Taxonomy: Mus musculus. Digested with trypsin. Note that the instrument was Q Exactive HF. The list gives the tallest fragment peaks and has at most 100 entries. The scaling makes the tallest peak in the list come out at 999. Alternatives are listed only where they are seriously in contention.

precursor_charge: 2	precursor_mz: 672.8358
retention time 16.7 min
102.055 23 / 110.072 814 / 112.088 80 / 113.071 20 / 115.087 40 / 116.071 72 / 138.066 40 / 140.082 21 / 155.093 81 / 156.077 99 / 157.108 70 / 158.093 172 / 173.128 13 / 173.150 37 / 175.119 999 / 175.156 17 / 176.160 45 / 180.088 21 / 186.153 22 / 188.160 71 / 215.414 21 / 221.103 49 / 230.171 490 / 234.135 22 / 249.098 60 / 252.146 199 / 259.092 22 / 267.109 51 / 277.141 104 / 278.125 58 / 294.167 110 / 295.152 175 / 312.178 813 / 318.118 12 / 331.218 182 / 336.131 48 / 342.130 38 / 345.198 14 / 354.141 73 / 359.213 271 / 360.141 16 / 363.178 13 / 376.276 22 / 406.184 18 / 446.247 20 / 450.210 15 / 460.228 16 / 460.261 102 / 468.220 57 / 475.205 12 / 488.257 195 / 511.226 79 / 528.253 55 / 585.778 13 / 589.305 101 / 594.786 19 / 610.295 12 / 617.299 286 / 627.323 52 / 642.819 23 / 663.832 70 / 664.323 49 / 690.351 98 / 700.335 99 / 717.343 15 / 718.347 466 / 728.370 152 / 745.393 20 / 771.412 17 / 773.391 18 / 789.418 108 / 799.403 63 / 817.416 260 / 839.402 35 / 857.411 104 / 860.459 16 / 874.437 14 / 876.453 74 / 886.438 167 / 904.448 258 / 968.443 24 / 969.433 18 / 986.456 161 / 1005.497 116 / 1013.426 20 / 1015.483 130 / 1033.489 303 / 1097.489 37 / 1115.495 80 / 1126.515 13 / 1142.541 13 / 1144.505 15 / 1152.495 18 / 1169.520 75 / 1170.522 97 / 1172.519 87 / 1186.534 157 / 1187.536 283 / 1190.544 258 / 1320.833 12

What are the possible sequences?
[TMT6plex]-EEETVSEHR
Confidence: 99%

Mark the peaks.
* 102.055 = Imm-E
* 110.072 = Imm-H
* 112.088 = Imm-R-NH3
* 157.108 = y1-H2O
* 158.093 = y1-NH3
* 175.119 = y1
* 230.171 = cleaved tag
* 249.098 = internal EH-H2O
* 259.092 = internal EE
* 267.109 = internal EH
* 294.167 = y2-H2O
* 295.152 = y2-NH3
* 312.178 = y2
* 331.218 = a1
* 336.131 = internal SEH-H2O
* 342.130 = internal EET-H2O
* 354.141 = internal SEH
* 359.213 = b1
* 360.141 = internal EET
* 460.261 = a2
* 488.257 = b2
* 511.226 = y4-NH3
* 528.253 = y4
* 585.778 = b8²⁺
* 589.305 = a3
* 610.295 = y5-NH3
* 617.299 = b3
* 627.323 = y5
* 663.832 = precursor-H2O²⁺
* 664.323 = precursor-NH3²⁺
* 690.351 = a4
* 700.335 = b4-H2O
* 718.347 = b4
* 728.370 = y6
* 789.418 = a5
* 799.403 = b5-H2O
* 817.416 = b5
* 839.402 = y7-H2O
* 857.411 = y7
* 876.453 = a6
* 886.438 = b6-H2O
* 904.448 = b6
* 968.443 = y8-H2O
* 969.433 = y8-NH3
* 986.456 = y8
* 1005.497 = a7
* 1015.483 = b7-H2O
* 1033.489 = b7

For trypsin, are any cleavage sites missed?
Zero.

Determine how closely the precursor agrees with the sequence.
The calculated m/z comes out at 672.8333, for an error of +3.7 ppm.

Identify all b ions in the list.
b1, b2, b3, b4, b5, b6, b7 and b8.

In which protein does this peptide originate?
Titin (Ttn, A2ASS6), residues 10606 to 10614.